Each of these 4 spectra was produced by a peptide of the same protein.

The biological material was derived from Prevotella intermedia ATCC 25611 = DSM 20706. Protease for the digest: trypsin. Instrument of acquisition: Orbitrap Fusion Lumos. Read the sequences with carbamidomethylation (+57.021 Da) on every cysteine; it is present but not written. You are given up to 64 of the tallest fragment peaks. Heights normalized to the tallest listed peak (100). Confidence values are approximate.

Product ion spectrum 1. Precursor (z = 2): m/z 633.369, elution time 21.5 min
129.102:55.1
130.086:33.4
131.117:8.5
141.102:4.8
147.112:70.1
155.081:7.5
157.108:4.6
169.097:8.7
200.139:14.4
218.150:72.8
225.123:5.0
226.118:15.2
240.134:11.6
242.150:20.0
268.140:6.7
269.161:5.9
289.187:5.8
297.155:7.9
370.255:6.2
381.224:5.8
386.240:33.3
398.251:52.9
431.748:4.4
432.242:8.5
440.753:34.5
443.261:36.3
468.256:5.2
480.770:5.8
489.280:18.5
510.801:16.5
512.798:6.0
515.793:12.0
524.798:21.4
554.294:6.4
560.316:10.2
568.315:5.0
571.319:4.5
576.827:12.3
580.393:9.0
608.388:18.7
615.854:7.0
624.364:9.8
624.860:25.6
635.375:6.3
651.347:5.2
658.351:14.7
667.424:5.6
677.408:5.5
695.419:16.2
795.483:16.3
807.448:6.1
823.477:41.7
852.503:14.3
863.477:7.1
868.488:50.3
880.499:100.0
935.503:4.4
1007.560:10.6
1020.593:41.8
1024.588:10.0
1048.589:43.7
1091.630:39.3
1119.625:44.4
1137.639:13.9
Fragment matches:
- y1 +K, 147.112
- y2 +A, 218.150
- y3 +A, 289.187
- y4 +P, 386.240
- y5 +G, 443.261
- y6 +Q, 571.319
- y7 +S, 658.351
- y9 +PL, 868.488
- y10 +R, 1024.588
- y10++, 512.798
- y11++ +Q, 576.827
- b2 +IQ, 242.150
- b3 +R, 398.251
- b5 +PL, 608.388
- b6 +S, 695.419
- b7 +Q, 823.477
- b8 +G, 880.499
- b8++, 440.753
- b9++ +P, 489.280
- b10 +A, 1048.589
- b10++, 524.798
- b11 +A, 1119.625
- b11++, 560.316
- y1-H2O, 129.102
- y1-NH3, 130.086
- y2-H2O, 200.139
- y6-NH3, 554.294
- y10-NH3, 1007.560
- y11-NH3++, 568.315
- b2-NH3, 225.123
- b3-NH3, 381.224
- b6-H2O, 677.408
- b8-NH3, 863.477
- b8-H2O++, 431.748
- b8-NH3++, 432.242
- b9-NH3++, 480.770
- b10-H2O++, 515.793
- a3, 370.255
- a5, 580.393
- a6, 667.424
- a7, 795.483
- a8, 852.503
- a10, 1020.593
- a11, 1091.630
- parent-H2O++, 624.364
- parent-NH3++, 624.860
- PA-CO internal, 141.102
- GP internal, 155.081
- PA internal, 169.097
- GPA internal, 226.118
- PAA internal, 240.134
- GPAA internal, 297.155
First choice: IQRPLSQGPAAK
Assignment confidence: 99%

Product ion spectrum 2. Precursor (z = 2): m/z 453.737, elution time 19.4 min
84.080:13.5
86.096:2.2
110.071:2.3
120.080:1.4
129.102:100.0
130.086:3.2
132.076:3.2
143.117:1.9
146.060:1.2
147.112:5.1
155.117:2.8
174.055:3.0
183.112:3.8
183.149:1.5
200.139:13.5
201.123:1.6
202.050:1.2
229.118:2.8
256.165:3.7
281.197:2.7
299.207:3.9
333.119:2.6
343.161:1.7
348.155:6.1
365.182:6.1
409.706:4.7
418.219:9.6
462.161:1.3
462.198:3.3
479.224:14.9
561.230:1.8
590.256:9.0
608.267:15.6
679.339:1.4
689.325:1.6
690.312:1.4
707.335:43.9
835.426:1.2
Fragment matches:
- y1 +K, 147.112
- y2 +W[+31.9898], 365.182
- y3 +N, 479.224
- y4 +E, 608.267
- y5 +V, 707.335
- y6 +K, 835.426
- y6++, 418.219
- b2 +AK, 200.139
- b3 +V, 299.207
- y1-H2O, 129.102
- y1-NH3, 130.086
- y2-NH3, 348.155
- y3-NH3, 462.198
- y4-H2O, 590.256
- y5-H2O, 689.325
- y5-NH3, 690.312
- y6-NH3++, 409.706
- b2-NH3, 183.112
- b3-H2O, 281.197
- VE-CO internal, 201.123
- VE internal, 229.118
- NW[+31.9898] internal, 333.119
- VEN internal, 343.161
- ENW[+31.9898] internal, 462.161
- VENW[+31.9898] internal, 561.230
- imm K-NH3, 84.080
First choice: AKVENW[+31.9898]K
Assignment confidence: 90%

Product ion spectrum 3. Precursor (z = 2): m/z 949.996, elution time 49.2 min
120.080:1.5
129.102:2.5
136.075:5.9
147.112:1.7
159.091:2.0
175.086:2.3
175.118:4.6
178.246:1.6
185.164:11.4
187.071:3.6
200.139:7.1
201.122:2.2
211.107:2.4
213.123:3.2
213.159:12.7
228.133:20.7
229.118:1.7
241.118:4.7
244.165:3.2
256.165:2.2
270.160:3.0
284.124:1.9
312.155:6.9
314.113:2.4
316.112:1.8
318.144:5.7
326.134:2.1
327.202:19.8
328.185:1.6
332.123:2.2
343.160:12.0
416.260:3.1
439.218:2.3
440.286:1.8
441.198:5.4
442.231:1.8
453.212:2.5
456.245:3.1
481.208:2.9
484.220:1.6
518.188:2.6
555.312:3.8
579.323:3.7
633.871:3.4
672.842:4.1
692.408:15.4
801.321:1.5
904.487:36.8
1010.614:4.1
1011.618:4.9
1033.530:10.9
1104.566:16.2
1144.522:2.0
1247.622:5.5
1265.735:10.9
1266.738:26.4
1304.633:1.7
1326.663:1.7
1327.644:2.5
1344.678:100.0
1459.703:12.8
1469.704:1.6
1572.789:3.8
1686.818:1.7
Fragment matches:
- y1 +R, 175.118
- y4 +GAI, 416.260
- y5 +Y, 579.323
- y6 +I, 692.408
- y8 +PD, 904.487
- y9 +E, 1033.530
- y10 +A, 1104.566
- y11 +E[+14.0157], 1247.622
- y12 +P, 1344.678
- y12++, 672.842
- y13 +D, 1459.703
- y14 +L, 1572.789
- y15 +N, 1686.818
- b2 +VI, 213.159
- b3 +N, 327.202
- b4 +L, 440.286
- b5 +D, 555.312
- y12-H2O, 1326.663
- y12-NH3, 1327.644
- a2, 185.164
- IN-CO internal, 200.139
- LD-CO internal, 201.122
- PE[+14.0157]-CO internal, 213.123
- IN internal, 228.133
- LD internal, 229.118
- PE[+14.0157] internal, 241.118
- PE[+14.0157]A internal, 312.155
- NLD internal, 343.160
- PE[+14.0157]AE internal, 441.198
- INLD internal, 456.245
- imm Y, 136.075
First choice: VINLDPE[+14.0157]AEPDIYGAIR
Assignment confidence: 90%

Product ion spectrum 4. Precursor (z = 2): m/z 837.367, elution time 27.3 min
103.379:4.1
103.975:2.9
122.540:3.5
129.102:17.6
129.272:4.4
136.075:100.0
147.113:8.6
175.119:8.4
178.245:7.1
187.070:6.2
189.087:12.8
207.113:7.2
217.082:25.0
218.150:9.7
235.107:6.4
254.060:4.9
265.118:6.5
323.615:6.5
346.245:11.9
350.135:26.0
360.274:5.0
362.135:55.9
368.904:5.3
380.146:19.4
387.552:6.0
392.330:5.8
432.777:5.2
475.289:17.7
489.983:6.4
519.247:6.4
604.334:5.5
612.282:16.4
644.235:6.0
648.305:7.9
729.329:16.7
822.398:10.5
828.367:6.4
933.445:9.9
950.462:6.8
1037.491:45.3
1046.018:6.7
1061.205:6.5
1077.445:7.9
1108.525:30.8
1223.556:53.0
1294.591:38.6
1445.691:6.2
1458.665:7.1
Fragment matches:
- y1 +K, 147.113
- y2 +A, 218.150
- y3 +K, 346.245
- y4 +E, 475.289
- y5 +E, 604.334
- y6 +W[+31.9898], 822.398
- y7 +Q, 950.462
- y8 +S, 1037.491
- y8++, 519.247
- y9 +A, 1108.525
- y10 +D, 1223.556
- y10++, 612.282
- y11 +A, 1294.591
- y12++ +Y, 729.329
- b2 +DT, 217.082
- b3 +Y, 380.146
- y1-H2O, 129.102
- b3-H2O, 362.135
- a2, 189.087
- parent-H2O++, 828.367
- AD internal, 187.070
- YA-CO internal, 207.113
- YA internal, 235.107
- TY internal, 265.118
- YAD internal, 350.135
- imm Y, 136.075
First choice: DTYADASQW[+31.9898]EEKAK
Assignment confidence: 90%

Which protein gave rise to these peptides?
Phosphoenolpyruvate carboxykinase (ATP) (pckA, A0A2D3L7E1).

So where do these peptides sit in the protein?
AKVENWK (171-177), VINLDPEAEPDIYGAIR (286-302), IQRPLSQGPAAK (341-352), DTYADASQWEEKAK (495-508).

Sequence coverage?
Covered: 50 of 537 residues = 9%.